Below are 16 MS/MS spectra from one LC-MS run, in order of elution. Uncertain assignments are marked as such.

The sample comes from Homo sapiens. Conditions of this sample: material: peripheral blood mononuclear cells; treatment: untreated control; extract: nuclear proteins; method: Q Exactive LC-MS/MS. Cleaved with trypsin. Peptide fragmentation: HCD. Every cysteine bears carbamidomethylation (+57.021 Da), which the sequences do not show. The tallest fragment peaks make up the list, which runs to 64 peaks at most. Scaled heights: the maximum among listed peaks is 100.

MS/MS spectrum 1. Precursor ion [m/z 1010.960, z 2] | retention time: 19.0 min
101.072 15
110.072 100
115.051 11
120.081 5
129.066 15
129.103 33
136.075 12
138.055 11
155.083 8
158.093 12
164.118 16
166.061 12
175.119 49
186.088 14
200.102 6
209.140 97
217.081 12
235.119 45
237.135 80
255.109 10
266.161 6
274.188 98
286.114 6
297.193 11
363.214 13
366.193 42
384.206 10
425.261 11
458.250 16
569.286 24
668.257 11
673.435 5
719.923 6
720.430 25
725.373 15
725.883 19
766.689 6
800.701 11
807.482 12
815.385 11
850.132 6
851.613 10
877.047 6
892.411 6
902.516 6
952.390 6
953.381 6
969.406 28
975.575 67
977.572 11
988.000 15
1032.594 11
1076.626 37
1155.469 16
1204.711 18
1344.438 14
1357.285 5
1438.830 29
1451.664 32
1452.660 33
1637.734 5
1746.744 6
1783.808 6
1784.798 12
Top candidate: HVFGQPAKADQCYEDVR at M+1 - fairly confident, 90%
Modifications: only the fixed ones | Theoretical neutral mass: 2018.9269 Da | Order taken from the database: H1-V2, G4-Q5, P6-K8, A9-D10, Q11-D15
Assignments: [(101.07, "immonium Q"), (110.07, "immonium H"), (120.08, "immonium F"), (136.08, "immonium Y"), (158.09, "y1-17"), (175.12, "y1"), (186.09, "int. GQ"), (209.14, "a2"), (237.14, "b2"), (274.19, "y2"), (297.19, "int. PAK"), (366.19, "b3-18"), (384.21, "b3"), (569.29, "b5"), (892.41, "y15^2"), (952.39, "y7-17"), (969.41, "y7"), (1155.47, "y9"), (1451.66, "y12"), (1452.66, "y12 isotope"), (1746.74, "b15"), (1783.81, "y15"), (1784.80, "y15 isotope")]

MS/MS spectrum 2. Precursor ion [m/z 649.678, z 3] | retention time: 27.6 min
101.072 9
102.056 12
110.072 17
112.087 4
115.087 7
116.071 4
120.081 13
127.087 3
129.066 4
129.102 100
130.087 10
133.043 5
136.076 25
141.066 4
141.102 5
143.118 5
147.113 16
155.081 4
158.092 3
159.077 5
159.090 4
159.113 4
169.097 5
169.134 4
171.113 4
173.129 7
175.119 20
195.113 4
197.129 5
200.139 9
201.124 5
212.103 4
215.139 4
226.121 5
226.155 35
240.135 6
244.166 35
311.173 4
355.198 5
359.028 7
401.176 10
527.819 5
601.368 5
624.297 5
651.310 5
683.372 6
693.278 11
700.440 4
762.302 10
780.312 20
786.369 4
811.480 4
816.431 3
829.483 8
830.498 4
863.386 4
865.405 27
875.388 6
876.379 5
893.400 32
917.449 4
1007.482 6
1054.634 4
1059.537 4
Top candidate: REDYESLPKEVASAKPK - confident, 99%
Modifications: none | Theoretical neutral mass: 1946.0109 Da | Order taken from the database: R1-D3, Y4-E5, P8-K9, A12-K15
Assignments: [(102.06, "immonium E"), (112.09, "immonium R-17"), (129.10, "y1-18"), (130.09, "y1-17"), (136.08, "immonium Y"), (147.11, "y1"), (226.16, "y2-18"), (244.17, "y2"), (355.20, "int. PKE"), (401.18, "b3"), (527.82, "y10^2"), (601.37, "y6"), (624.30, "b10^2"), (693.28, "b5"), (700.44, "y7"), (762.30, "b6-18"), (780.31, "b6"), (811.48, "y8-18"), (829.48, "y8"), (865.41, "a7"), (875.39, "b7-18"), (876.38, "b7-17"), (893.40, "b7"), (1054.63, "y10")]

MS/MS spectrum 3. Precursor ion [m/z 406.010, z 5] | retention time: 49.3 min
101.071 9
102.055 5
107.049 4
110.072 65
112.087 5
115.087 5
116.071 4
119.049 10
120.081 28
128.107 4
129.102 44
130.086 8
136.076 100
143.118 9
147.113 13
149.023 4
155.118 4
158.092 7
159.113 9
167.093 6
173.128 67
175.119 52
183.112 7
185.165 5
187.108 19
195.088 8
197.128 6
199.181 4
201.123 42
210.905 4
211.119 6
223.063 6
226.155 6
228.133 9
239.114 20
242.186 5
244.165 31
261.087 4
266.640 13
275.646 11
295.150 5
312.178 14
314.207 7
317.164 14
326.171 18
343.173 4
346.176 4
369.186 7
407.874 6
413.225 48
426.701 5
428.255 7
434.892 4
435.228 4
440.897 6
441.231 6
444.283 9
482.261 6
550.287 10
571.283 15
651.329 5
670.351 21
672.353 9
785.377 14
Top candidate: TVINYDVARDIDTHTHR - confident, 99%
Modifications: none | Theoretical neutral mass: 2025.0028 Da | Order taken from the database: T1-V2, Y5-D6, A8-D12
Assignments: [(110.07, "immonium H"), (112.09, "immonium R-17"), (136.08, "immonium Y"), (158.09, "y1-17"), (173.13, "a2"), (175.12, "y1"), (183.11, "b2-18"), (201.12, "b2"), (211.12, "int. TH-28"), (228.13, "int. IN"), (239.11, "int. TH"), (266.64, "y4-18^2"), (275.65, "y4^2"), (295.15, "y2-17"), (312.18, "y2"), (314.21, "b3"), (317.16, "y5-18^2"), (326.17, "y5^2"), (343.17, "int. ARD"), (407.87, "y10^3"), (413.23, "y3"), (428.26, "b4"), (440.90, "y11^3"), (441.23, "y11^3 isotope"), (550.29, "y4"), (651.33, "y5")]

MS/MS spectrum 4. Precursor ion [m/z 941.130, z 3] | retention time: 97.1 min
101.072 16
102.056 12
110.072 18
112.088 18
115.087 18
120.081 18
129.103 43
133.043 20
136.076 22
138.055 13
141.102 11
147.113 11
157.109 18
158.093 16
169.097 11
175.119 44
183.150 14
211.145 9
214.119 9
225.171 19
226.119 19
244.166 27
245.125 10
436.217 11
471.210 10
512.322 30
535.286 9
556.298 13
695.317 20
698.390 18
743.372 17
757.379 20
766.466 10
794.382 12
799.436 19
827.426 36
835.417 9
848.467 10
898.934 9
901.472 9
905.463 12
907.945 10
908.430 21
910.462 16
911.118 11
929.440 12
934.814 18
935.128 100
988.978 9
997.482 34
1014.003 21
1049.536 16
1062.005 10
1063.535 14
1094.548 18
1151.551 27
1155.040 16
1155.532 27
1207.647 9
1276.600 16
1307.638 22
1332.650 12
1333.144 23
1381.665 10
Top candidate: RLLEGEEQRLCEGVGSVNVCVSSSR at M+1 - fairly confident, 90%
Modifications: only the fixed ones | Theoretical neutral mass: 2819.3654 Da | Order taken from the database: L2-E4, G5-E6, Q8-R9, L10-E12, G13-V14, G15-V17
Assignments: [(101.07, "immonium Q"), (102.06, "immonium E"), (112.09, "immonium R-17"), (133.04, "immonium C(cam)"), (157.11, "y1-18"), (158.09, "y1-17"), (175.12, "y1"), (214.12, "int. VN"), (245.13, "y2-17"), (436.22, "y4"), (512.32, "b4"), (535.29, "y5"), (556.30, "b9^2"), (695.32, "y6"), (698.39, "b6"), (757.38, "b12^2"), (794.38, "y7"), (799.44, "a7"), (827.43, "b7"), (835.42, "b14^2"), (898.93, "b16-17^2"), (908.43, "y8"), (935.13, "prec-17^3"), (988.98, "y18-17^2"), (997.48, "y18^2"), (1014.00, "b18^2"), (1062.01, "y19^2"), (1063.54, "b19^2"), (1094.55, "b9-17"), (1151.55, "y11"), (1155.04, "y21^2"), (1155.53, "y21^2 isotope"), (1207.65, "b10-17"), (1307.64, "y13"), (1332.65, "y24^2"), (1333.14, "y24^2 isotope")]

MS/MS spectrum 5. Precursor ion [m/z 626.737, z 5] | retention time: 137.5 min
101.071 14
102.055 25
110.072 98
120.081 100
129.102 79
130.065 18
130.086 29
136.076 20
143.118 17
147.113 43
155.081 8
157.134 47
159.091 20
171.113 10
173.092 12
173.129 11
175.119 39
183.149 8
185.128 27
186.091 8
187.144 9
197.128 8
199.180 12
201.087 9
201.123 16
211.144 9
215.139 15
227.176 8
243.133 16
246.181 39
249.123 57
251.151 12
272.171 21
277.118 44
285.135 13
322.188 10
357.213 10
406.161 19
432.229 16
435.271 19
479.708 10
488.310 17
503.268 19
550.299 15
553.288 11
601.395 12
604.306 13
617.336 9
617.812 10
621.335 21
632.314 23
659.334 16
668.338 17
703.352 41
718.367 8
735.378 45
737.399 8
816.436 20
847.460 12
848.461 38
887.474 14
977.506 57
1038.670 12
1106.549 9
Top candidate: LAEQHRQIEETLAHFHLTKDMLLEVK - fairly confident, 90%
Modifications: none | Theoretical neutral mass: 3128.6441 Da | Order taken from the database: L1-A2, E3-R6, I8-E9, L12-H14, F15-K19, D20-M21, L23-E24
Assignments: [(101.07, "immonium Q"), (102.06, "immonium E"), (110.07, "immonium H"), (120.08, "immonium F"), (129.10, "y1-18"), (130.09, "y1-17"), (147.11, "y1"), (157.13, "a2"), (185.13, "b2"), (246.18, "y2"), (322.19, "int. LAH"), (357.21, "y3-18"), (432.23, "b7^2"), (488.31, "y4"), (553.29, "b9^2"), (601.40, "y5"), (617.81, "b10^2"), (659.33, "b11-18^2"), (668.34, "b11^2"), (718.37, "b6-17"), (735.38, "b6"), (737.40, "y12^2"), (847.46, "y7")]

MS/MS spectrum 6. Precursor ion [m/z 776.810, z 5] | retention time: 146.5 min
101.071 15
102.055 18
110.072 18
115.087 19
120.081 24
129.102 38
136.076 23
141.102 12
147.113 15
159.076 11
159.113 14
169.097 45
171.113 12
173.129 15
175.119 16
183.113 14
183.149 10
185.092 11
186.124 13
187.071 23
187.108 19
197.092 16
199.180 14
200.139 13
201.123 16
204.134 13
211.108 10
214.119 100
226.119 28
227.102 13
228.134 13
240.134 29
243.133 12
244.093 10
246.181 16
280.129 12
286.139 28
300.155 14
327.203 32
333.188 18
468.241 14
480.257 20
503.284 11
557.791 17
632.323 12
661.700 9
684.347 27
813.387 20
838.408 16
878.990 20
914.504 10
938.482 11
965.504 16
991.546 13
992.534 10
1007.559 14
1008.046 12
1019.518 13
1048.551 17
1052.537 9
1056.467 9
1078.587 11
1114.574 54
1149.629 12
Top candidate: VNIIGEVVDQGSTNLKIDHTGFSPHAAIYSTRPDVK at M+1 - tentative, 60%
Assignments: [(101.07, "immonium Q"), (102.06, "immonium E"), (110.07, "immonium H"), (120.08, "immonium F"), (129.10, "y1-18"), (136.08, "immonium Y"), (147.11, "y1"), (186.12, "a2"), (197.09, "b2-17"), (214.12, "b2"), (246.18, "y2"), (286.14, "int. GEV"), (300.16, "int. IGE"), (327.20, "b3"), (965.50, "y8"), (1078.59, "y9"), (1149.63, "y10")]

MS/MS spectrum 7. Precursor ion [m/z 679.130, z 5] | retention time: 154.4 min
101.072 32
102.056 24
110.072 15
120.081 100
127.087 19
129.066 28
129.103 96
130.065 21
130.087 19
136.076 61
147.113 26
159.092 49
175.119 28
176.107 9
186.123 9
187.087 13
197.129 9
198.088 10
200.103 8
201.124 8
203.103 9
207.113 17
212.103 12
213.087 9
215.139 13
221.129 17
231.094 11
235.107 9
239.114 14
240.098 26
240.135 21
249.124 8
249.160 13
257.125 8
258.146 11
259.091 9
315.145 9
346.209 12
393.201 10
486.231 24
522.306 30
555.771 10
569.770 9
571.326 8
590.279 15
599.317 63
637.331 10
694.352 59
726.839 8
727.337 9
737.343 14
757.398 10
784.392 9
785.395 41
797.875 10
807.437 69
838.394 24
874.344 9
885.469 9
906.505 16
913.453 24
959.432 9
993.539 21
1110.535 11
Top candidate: QQFTEEEIYKDRDSQ[Deamidated]ITAIEKTFEDAQK - tentative, 50%; else QQFTEEEIYKDRDSQITAIEKTFEDAQK at M+1 - doubtful, 10%
Either deamidation, or the instrument picked a heavier isotope.
Assignments for the leading candidate: [(101.07, "a1"), (102.06, "immonium E"), (120.08, "immonium F"), (129.10, "y1-18"), (130.09, "y1-17"), (136.08, "immonium Y"), (147.11, "y1"), (239.11, "b2-18"), (240.10, "b2-17"), (257.13, "b2"), (258.15, "y2-17"), (346.21, "y3"), (590.28, "y5"), (737.34, "y6"), (838.39, "y7")]

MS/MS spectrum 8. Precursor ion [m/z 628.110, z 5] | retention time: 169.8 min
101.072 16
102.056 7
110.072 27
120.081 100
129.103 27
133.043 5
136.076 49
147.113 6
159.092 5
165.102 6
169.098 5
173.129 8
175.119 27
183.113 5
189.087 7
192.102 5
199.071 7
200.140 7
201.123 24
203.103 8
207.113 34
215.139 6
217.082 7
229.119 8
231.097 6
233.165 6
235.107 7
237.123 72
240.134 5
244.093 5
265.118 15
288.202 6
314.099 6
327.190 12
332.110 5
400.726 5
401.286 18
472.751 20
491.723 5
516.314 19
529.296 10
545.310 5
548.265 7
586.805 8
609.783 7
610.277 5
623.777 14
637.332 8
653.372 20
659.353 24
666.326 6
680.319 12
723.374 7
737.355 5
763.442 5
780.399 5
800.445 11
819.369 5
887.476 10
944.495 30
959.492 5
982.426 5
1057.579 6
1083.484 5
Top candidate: TYTETVNHHYLLFQDTDLGSFHDLLR at M+1 - fairly confident, 90%
Modifications: none | Theoretical neutral mass: 3134.5098 Da | Order taken from the database: T1-Y2, T3-H9, L12-D15
Assignments: [(101.07, "immonium Q"), (102.06, "immonium E"), (110.07, "immonium H"), (120.08, "immonium F"), (136.08, "immonium Y"), (173.13, "int. TV-28"), (175.12, "y1"), (183.11, "int. TV-18"), (189.09, "int. DT-28"), (199.07, "int. DT-18"), (201.12, "int. TV"), (203.10, "int. TE-28"), (207.11, "int. SF-28"), (217.08, "int. DT"), (229.12, "int. DL"), (231.10, "int. TE"), (235.11, "int. SF"), (237.12, "a2"), (244.09, "int. QD"), (265.12, "b2"), (288.20, "y2"), (314.10, "int. DTD-18"), (327.19, "y5^2"), (332.11, "int. DTD"), (400.73, "y6^2"), (401.29, "y3"), (472.75, "y8^2"), (516.31, "y4"), (529.30, "y9^2"), (586.81, "y10^2"), (623.78, "b10^2"), (637.33, "y11^2"), (653.37, "y5"), (680.32, "b11^2"), (800.45, "y6"), (887.48, "y7"), (944.50, "y8"), (1057.58, "y9"), (1083.48, "b9")]

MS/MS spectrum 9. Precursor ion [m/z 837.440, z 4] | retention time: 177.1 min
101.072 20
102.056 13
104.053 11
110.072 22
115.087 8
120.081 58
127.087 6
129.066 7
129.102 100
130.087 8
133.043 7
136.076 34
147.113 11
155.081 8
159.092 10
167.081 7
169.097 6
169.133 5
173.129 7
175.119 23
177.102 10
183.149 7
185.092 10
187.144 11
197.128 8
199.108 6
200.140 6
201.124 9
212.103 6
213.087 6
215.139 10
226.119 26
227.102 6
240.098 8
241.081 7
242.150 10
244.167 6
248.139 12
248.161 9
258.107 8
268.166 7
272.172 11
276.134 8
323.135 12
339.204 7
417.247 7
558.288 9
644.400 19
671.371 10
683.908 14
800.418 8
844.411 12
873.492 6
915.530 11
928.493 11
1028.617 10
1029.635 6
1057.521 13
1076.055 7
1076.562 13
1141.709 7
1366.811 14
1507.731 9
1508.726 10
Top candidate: KTQAEIEQEMATLQYTNPQLLEQLKIER at M+1 - fairly confident, 85%
Modifications: none | Theoretical neutral mass: 3344.7286 Da | Order taken from the database: K1-E5, Q8-E9, M10-N17, P18-Q19, E22-K25, I26-E27
Assignments: [(101.07, "immonium Q"), (102.06, "immonium E"), (104.05, "immonium M"), (136.08, "immonium Y"), (175.12, "y1"), (339.20, "int. PQL"), (417.25, "y3"), (558.29, "b5"), (671.37, "b6"), (683.91, "y11^2"), (800.42, "b7"), (915.53, "y7"), (928.49, "y15-17^2"), (1028.62, "y8"), (1057.52, "b9"), (1141.71, "y9"), (1366.81, "y11")]

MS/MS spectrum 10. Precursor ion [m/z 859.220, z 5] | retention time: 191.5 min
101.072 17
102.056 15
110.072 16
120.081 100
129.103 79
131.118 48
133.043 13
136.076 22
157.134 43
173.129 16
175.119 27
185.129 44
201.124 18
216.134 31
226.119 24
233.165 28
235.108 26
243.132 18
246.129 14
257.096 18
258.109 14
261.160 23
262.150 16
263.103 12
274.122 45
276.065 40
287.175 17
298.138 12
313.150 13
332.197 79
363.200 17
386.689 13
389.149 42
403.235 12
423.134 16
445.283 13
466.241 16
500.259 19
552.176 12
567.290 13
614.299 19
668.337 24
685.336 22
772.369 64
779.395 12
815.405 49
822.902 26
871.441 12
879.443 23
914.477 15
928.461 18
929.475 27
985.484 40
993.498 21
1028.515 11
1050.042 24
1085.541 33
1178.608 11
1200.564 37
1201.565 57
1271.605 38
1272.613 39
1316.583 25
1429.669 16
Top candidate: ICDFEN[Deamidated]ASKPQSIQESTGSIIEVLSKIDSEGGVSANHTSR - doubtful, 35%; else ICDFENASKPQSIQ[Deamidated]ESTGSIIEVLSKIDSEGGVSANHTSR - doubtful, 25%; else ICDFENASKPQ[Deamidated]SIQESTGSIIEVLSKIDSEGGVSANHTSR - doubtful, 20%; else ICDFENASKPQSIQESTGSIIEVLSKIDSEGGVSANHTSR at M+1 - doubtful, 15%
Assignments for the leading candidate: [(101.07, "immonium Q"), (102.06, "immonium E"), (110.07, "immonium H"), (120.08, "immonium F"), (133.04, "immonium C(cam)"), (173.13, "int. SI-28"), (175.12, "y1"), (201.12, "int. SI"), (216.13, "int. SK"), (226.12, "int. PQ"), (235.11, "int. DF-28"), (243.13, "int. IE"), (246.13, "a2"), (258.11, "int. QE"), (262.15, "y2"), (263.10, "int. DF"), (274.12, "b2"), (276.07, "int. CD"), (313.15, "int. PQS"), (363.20, "y3"), (386.69, "y7^2"), (389.15, "b3"), (423.13, "int. CDF"), (500.26, "y4"), (552.18, "int. CDFE"), (614.30, "y5"), (685.34, "y6"), (772.37, "y7"), (822.90, "y16^2"), (871.44, "y8"), (879.44, "y17^2"), (928.46, "y9"), (985.48, "y10"), (993.50, "y19^2"), (1050.04, "y20^2"), (1178.61, "y23^2"), (1201.57, "y12"), (1316.58, "y13"), (1429.67, "y14")]

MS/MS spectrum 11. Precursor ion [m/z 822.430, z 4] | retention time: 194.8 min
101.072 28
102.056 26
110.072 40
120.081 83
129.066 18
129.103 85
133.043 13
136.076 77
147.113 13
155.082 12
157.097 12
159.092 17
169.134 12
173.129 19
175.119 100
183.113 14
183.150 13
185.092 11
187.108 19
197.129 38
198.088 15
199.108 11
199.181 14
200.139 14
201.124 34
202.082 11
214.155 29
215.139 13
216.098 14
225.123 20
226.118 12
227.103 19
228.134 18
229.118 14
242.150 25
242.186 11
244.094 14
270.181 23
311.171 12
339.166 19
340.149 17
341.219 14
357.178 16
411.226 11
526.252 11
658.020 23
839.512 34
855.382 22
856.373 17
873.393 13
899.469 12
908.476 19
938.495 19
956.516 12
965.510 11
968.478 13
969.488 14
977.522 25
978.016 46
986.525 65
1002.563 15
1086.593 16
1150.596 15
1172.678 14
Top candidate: QLDVSSNELQSLPSELCGLSSLRDLNVRR at M+1 - fairly confident, 90%
Modifications: only the fixed ones | Theoretical neutral mass: 3284.6783 Da | Order taken from the database: Q1-L2, V4-E8, S11-L12, P13-R28
Assignments: [(101.07, "a1"), (102.06, "immonium E"), (133.04, "immonium C(cam)"), (175.12, "y1"), (214.16, "a2"), (225.12, "b2-17"), (242.15, "b2"), (339.17, "b3-18"), (340.15, "b3-17"), (357.18, "b3"), (526.25, "b5-17"), (658.02, "y17^3"), (855.38, "b8-18"), (856.37, "b8-17"), (873.39, "b8"), (968.48, "b9-18"), (969.49, "b9-18 isotope"), (977.52, "y17-18^2"), (978.02, "y17-17^2"), (986.53, "y17^2"), (1086.59, "y19^2"), (1150.60, "y20^2")]

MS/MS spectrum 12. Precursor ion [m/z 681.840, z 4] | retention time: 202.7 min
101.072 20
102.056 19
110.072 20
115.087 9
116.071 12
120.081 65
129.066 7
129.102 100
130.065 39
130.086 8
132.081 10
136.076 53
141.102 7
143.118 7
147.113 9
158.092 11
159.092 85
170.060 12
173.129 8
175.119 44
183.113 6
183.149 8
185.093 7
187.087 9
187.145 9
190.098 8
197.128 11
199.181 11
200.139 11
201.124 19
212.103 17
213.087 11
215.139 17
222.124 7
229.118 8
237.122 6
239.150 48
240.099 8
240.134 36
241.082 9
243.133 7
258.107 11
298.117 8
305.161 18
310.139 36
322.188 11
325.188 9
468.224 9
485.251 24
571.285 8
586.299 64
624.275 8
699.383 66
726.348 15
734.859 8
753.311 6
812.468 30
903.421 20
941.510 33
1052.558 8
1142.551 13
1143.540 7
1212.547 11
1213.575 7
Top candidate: QKPNLGKYDDPPDWQEILTYFR at M+1 - doubtful, 35%; else QKPNLGKYDDPPDWQ[Deamidated]EILTYFR - doubtful, 35%; else QKPN[Deamidated]LGKYDDPPDWQEILTYFR - doubtful, 20%
Assignments for the leading candidate: [(101.07, "a1"), (102.06, "immonium E"), (120.08, "b2-18^2"), (136.08, "immonium Y"), (158.09, "y1-17"), (159.09, "immonium W"), (175.12, "y1"), (185.09, "int. DP-28"), (187.15, "int. LT-28"), (197.13, "int. LT-18"), (212.10, "int. PN"), (213.09, "int. DP"), (215.14, "int. LT"), (239.15, "b2-18"), (240.10, "int. QE-18"), (240.13, "b2-17"), (243.13, "y3^2"), (258.11, "int. QE"), (305.16, "y2-17"), (310.14, "int. DPP"), (322.19, "y2"), (325.19, "int. PNL"), (468.22, "y3-17"), (485.25, "y3"), (571.29, "b10-18^2"), (586.30, "y4"), (624.28, "int. PPDWQ"), (699.38, "y5"), (726.35, "b13-17^2"), (734.86, "b13^2"), (812.47, "y6"), (941.51, "y7"), (1142.55, "b10-17")]

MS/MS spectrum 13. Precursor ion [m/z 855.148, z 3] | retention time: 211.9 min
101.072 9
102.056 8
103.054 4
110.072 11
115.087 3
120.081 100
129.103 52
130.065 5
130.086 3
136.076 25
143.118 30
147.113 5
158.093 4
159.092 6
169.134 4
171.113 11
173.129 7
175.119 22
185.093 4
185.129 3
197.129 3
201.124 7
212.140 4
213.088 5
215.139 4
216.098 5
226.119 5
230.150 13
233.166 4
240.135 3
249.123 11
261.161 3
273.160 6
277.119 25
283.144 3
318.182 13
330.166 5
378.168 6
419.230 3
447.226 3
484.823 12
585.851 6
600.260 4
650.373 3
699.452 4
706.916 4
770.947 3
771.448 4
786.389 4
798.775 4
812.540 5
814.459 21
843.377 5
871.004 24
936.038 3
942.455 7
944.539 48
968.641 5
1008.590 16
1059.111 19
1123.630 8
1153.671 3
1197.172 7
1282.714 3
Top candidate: GIFETKFLSQIESDRLALLQVR - confident, 99%
Modifications: none | Theoretical neutral mass: 2562.4170 Da | Order taken from the database: G1-I2, S13-D14, A17-V21
Assignments: [(101.07, "immonium Q"), (102.06, "immonium E"), (120.08, "immonium F"), (143.12, "a2"), (158.09, "y1-17"), (171.11, "b2"), (173.13, "int. LS-28"), (175.12, "y1"), (185.13, "int. LA"), (201.12, "int. LS"), (212.14, "int. TK-18"), (216.10, "int. SQ"), (230.15, "int. TK"), (233.17, "int. IF-28"), (249.12, "int. FE-28"), (261.16, "int. IF"), (277.12, "int. FE"), (318.18, "b3"), (330.17, "int. IES"), (378.17, "int. FET"), (419.23, "a4"), (447.23, "b4"), (484.82, "y8^2"), (585.85, "y10^2"), (650.37, "y11^2"), (699.45, "y6"), (706.92, "y12^2"), (770.95, "y13^2"), (771.45, "y13^2 isotope"), (812.54, "y7"), (814.46, "y14^2"), (871.00, "y15^2"), (944.54, "y16^2"), (968.64, "y8"), (1008.59, "y17^2"), (1059.11, "y18^2"), (1123.63, "y19^2"), (1153.67, "y10-17"), (1197.17, "y20^2"), (1282.71, "y11-17")]

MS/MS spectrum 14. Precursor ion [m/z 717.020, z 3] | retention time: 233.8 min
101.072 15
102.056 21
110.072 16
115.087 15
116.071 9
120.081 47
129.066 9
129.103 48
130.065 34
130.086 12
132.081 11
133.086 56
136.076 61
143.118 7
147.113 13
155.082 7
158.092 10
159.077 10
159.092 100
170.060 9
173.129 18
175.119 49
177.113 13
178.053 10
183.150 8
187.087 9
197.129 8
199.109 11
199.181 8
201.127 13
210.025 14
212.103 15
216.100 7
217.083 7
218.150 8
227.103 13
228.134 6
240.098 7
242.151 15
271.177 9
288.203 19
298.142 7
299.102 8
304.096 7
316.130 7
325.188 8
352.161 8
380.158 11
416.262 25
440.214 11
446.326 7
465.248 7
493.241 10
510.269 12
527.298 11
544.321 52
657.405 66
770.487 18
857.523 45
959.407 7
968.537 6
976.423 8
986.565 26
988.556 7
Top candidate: AGGPNLDMGYWESLLQQLR at M+1 - fairly confident, 85%; else AGGPN[Deamidated]LDMGYWESLLQQLR - doubtful, 5%
Either deamidation, or the instrument picked a heavier isotope.
Modifications: none | Theoretical neutral mass: 2147.0470 Da | Order taken from the database: A1-G2, G3-L6, D7-Y10
Assignments for the leading candidate: [(101.07, "a2"), (102.06, "immonium E"), (129.07, "b2"), (136.08, "immonium Y"), (155.08, "int. GP"), (158.09, "a3"), (159.09, "immonium W"), (175.12, "y1"), (212.10, "int. PN"), (217.08, "int. ES"), (228.13, "int. NL"), (242.15, "int. LQ"), (271.18, "y2-17"), (288.20, "y2"), (304.10, "int. DMG"), (316.13, "int. WE"), (325.19, "int. PNL"), (380.16, "b5-17"), (416.26, "y3"), (440.21, "int. PNLD"), (493.24, "b6-17"), (510.27, "b6"), (527.30, "y4-17"), (544.32, "y4"), (657.41, "y5"), (770.49, "y6"), (857.52, "y7"), (976.42, "b10"), (986.57, "y8")]

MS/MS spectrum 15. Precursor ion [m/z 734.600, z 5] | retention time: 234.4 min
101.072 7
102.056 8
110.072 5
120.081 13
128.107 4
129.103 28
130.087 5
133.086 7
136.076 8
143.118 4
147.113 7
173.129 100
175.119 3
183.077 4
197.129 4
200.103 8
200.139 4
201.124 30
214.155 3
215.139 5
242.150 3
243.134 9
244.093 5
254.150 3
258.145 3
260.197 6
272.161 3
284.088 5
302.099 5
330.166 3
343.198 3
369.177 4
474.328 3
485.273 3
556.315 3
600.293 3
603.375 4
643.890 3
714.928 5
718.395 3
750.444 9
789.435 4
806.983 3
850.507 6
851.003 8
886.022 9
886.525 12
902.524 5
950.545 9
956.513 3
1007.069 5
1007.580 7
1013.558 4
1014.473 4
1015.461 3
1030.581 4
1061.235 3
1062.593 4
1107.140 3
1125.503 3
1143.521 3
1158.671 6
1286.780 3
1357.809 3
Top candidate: SLEGDLEDLKDQIAQLEASLAAAKKQLADETLLK at M+1 - fairly confident, 90%
Modifications: none | Theoretical neutral mass: 3666.9568 Da | Order taken from the database: S1-L2, G4-Q15, T31-L32
Assignments: [(101.07, "immonium Q"), (102.06, "immonium E"), (129.10, "y1-18"), (130.09, "y1-17"), (147.11, "y1"), (173.13, "a2"), (197.13, "int. TL-18"), (200.10, "int. AQ"), (200.14, "int. AK"), (201.12, "b2"), (214.16, "int. QI-28"), (215.14, "int. TL"), (242.15, "int. QI"), (243.13, "int. LE"), (244.09, "int. DQ"), (254.15, "int. ASL-18"), (260.20, "y2"), (272.16, "int. ASL"), (284.09, "int. EGD-18"), (302.10, "int. EGD"), (330.17, "b3"), (343.20, "int. ASLA"), (369.18, "b4-18"), (474.33, "y4"), (485.27, "int. LKDQ"), (603.38, "y5"), (643.89, "y11^2"), (714.93, "y13^2"), (718.40, "y6"), (750.44, "y14^2"), (789.44, "y7"), (806.98, "y15^2"), (850.51, "y16^2"), (851.00, "y16^2 isotope"), (886.02, "y17^2"), (886.53, "y17^2 isotope"), (902.52, "y8"), (950.55, "y18^2"), (1007.07, "y19^2"), (1013.56, "y9-17"), (1030.58, "y9"), (1062.59, "y20-17^2"), (1158.67, "y10"), (1286.78, "y11"), (1357.81, "y12")]

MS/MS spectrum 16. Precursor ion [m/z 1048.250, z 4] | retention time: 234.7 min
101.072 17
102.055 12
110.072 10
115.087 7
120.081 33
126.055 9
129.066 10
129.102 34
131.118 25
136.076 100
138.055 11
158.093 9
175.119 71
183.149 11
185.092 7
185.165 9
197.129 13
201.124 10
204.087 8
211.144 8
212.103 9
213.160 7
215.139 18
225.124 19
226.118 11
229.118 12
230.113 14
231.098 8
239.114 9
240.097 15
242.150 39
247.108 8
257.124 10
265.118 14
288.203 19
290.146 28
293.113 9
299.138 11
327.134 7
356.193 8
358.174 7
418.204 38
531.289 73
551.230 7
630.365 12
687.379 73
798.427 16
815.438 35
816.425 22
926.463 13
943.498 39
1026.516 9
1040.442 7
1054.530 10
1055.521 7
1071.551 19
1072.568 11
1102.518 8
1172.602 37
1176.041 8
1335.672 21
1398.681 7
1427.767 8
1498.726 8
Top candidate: IQNSGDFYDLYGGEKFATLTELVEYYTQQQGVLQDR at M+1 - tentative, 55%; else IQN[Deamidated]SGDFYDLYGGEKFATLTELVEYYTQQQGVLQDR - doubtful, 35%
Either deamidation, or the instrument picked a heavier isotope.
Assignments for the leading candidate: [(101.07, "immonium Q"), (102.06, "immonium E"), (120.08, "immonium F"), (136.08, "immonium Y"), (158.09, "y1-17"), (175.12, "y1"), (185.17, "int. LV-28"), (197.13, "int. TL-18"), (201.12, "int. DL-28"), (212.10, "int. TQ-18"), (213.16, "int. LV"), (215.14, "int. TL"), (225.12, "b2-17"), (229.12, "int. DL"), (230.11, "int. TQ"), (231.10, "int. TE"), (242.15, "b2"), (247.11, "int. YT-18"), (257.12, "int. QQ"), (265.12, "int. YT"), (290.15, "y2"), (293.11, "int. EY"), (299.14, "int. YY-28"), (327.13, "int. YY"), (356.19, "b3"), (358.17, "int. TQQ"), (418.20, "y3"), (531.29, "y4"), (687.38, "y6"), (815.44, "y7"), (926.46, "y8-17"), (943.50, "y8"), (1026.52, "y17-18^2"), (1040.44, "b9"), (1054.53, "y9-17"), (1071.55, "y9"), (1102.52, "b20-17^2"), (1172.60, "y10"), (1335.67, "y11"), (1498.73, "y12")]